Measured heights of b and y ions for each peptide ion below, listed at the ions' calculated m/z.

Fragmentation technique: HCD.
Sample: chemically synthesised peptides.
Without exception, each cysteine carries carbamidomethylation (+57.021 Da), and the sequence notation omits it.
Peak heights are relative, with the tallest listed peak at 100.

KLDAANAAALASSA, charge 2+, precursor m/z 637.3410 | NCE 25
177.087 54 y2
242.186 2 b2
264.119 43 y3
335.156 16 y4
357.213 3 b3
378.206 9 b8++
413.725 49 b9++
428.250 3 b4
448.240 14 y5
470.267 100 b10++
499.287 7 b5
505.785 68 b11++
519.277 7 y6
549.301 20 b12++
590.314 3 y7
592.817 3 b13++
613.330 4 b6
661.352 1 y8
684.367 8 b7
755.405 21 b8
775.394 1 y9
826.442 84 b9
939.526 57 b10
1010.563 56 b11
1097.595 23 b12

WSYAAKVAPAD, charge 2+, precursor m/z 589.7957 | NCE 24
134.045 14 y1
205.082 3 y2
274.119 64 b2
302.135 100 y3
373.172 17 y4
437.182 10 b3
453.240 9 y9++
472.240 3 y5
487.758 9 b9++
508.219 11 b4
523.277 14 b10++
579.256 6 b5
600.335 18 y6
671.372 37 y7
707.351 3 b6
742.409 48 y8
806.420 8 b7
877.457 43 b8
905.473 72 y9
974.509 3 b9
992.505 32 y10
1045.547 3 b10

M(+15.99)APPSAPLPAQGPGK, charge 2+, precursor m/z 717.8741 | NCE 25
219.080 3 b2
316.133 2 b3
358.208 1 y4
560.311 1 y12++
571.254 4 b6
608.838 100 y13++
654.357 3 y7
864.494 8 y9
935.531 2 y10
1119.616 4 y12
1216.668 6 y13

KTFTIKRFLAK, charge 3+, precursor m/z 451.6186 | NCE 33
147.113 51 y1
218.150 20 y2
230.150 3 b2
381.753 3 y6++
438.295 8 y7++
478.302 9 y4
488.819 42 y8++
562.353 60 y9++
568.353 8 b9++
603.872 32 b10++
612.877 100 y10++
634.404 29 y5
762.498 45 y6
875.583 29 y7
976.630 52 y8
1123.699 6 y9

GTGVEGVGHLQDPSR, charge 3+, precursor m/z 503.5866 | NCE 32
159.076 19 b2
175.119 7 y1
216.098 5 b3
262.151 1 y2
315.166 5 b4
359.204 100 y3
426.720 14 y7++
455.230 28 y8++
474.231 11 y4
504.765 10 y9++
533.275 61 y10++
597.797 60 y11++
602.289 23 y5
647.331 9 y12++
675.842 35 y13++
715.373 23 y6
852.432 5 y7
909.454 16 y8
1065.544 3 y10
1194.586 1 y11

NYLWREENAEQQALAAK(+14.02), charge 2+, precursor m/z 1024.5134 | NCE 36
161.128 78 y1
232.166 80 y2
278.114 67 b2
303.203 71 y3
391.198 55 b3
416.287 61 y4
487.324 49 y5
615.382 14 y6
653.297 11 b10++
717.326 35 b11++
733.378 11 b5
743.441 15 y7
781.355 45 b12++
816.874 53 b13++
872.484 11 y8
991.463 36 b7
1105.506 43 b8
1176.543 34 b9
1305.586 100 b10
1315.649 14 y12
1433.644 51 b11
1632.740 10 b13

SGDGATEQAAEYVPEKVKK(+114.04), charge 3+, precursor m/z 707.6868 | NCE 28
145.061 12 b2
260.088 19 b3
261.156 16 y1
317.109 9 b4
388.146 17 b5
389.251 9 y2
421.758 28 y6++
471.293 4 y7++
488.319 5 y3
489.194 5 b6
616.414 3 y4
617.346 4 y9++
652.864 12 y10++
688.383 22 y11++
745.457 3 y5
746.295 3 b8
752.412 30 y12++
816.933 40 y13++
842.509 100 y6
867.457 89 y14++
902.976 21 y15++
931.486 24 y16++
941.578 12 y7
989.000 12 y17++
1017.412 11 b11
1104.641 11 y8
1180.475 4 b12
1233.684 9 y9
1304.721 7 y10
1375.758 5 y11

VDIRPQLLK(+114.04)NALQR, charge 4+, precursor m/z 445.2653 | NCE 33
175.119 20 y1
215.103 10 b2
303.178 25 y2
416.262 56 y3
422.243 10 y6++
478.785 4 y7++
487.299 56 y4
521.986 2 y12+++
535.327 2 y8++
581.341 1 b5
601.342 100 y5
647.883 3 y10++
709.399 7 b6
725.934 9 y11++
822.483 5 b7
843.480 31 y6
935.567 5 b8
956.564 9 y7
1069.648 1 y8